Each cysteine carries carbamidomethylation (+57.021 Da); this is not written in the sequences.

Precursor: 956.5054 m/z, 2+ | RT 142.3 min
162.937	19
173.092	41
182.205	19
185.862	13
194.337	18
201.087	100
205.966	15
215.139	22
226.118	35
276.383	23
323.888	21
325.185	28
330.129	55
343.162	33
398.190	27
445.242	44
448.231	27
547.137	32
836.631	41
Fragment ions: y(4) 445.24, b(2) 201.09, b(3) 330.13, a(2) 173.09, IND internal 343.16
Best candidate: AEELINDLLSQIQSPNK
How sure: outside chance
Alternative assignments: AEELINDILSQIQSPNK (outside chance)
Observed mass: 1910.996 Da

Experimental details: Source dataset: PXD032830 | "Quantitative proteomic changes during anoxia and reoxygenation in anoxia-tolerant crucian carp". Tissue lysis, acetone precipitation, reduction and alkylation, trypsin digestion, ZipTip C18 cleanup; nano-LC on a 50 cm PepMap C18 column with a Q Exactive, data-dependent top-10 HCD, label-free quantification. The sample: organism: Carassius carassius. Digested with trypsin. Instrument used: Q Exactive.